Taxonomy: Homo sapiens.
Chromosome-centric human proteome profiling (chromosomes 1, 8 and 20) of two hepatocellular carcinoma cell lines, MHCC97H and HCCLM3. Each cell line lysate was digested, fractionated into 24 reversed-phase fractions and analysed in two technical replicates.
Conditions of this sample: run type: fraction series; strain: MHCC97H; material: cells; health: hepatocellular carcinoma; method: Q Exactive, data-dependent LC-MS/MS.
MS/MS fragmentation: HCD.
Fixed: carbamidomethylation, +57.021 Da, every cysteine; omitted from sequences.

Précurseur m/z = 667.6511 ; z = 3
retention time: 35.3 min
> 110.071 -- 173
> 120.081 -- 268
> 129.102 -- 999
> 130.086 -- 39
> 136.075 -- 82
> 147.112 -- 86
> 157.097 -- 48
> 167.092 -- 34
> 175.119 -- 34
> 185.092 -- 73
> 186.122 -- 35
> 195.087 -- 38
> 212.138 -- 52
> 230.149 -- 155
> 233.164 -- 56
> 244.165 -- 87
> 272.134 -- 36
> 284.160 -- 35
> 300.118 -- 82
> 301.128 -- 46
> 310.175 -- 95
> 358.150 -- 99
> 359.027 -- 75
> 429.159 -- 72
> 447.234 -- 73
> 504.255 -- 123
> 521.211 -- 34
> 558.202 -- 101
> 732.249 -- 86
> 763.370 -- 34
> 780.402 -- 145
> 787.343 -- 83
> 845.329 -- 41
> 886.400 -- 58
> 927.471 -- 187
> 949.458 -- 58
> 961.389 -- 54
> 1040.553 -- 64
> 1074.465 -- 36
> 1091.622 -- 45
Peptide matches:
#1 (carb)-TKPSDEEMLFIYGHYK (0.90)
Mods: carbamylation on the N-terminus
Elemental formula: C91H133N21O28S
Theoretical neutral mass: 1999.9350 Da
Precursor error: -1.7 ppm
Intensity explained: 71%
Taxon: Homo sapiens
Observed mass: 1999.931 Da
Order not shown by the fragments: T1-M8, I11-Y12
Peak assignments:
ion	m/z
H immonium	110.07
F immonium	120.08
y1-H2O	129.10
y1-NH3	130.09
Y immonium	136.08
y1	147.11
internal-PSD	300.12
y2	310.18
internal-YGH	358.15
internal-PSDE	429.16
y3	447.23
y4	504.26
internal-YGHY	521.21
internal-PSDEE	558.20
y6-NH3	763.37
y6	780.40
y7	927.47
b8	961.39
y8	1040.55
b9	1074.47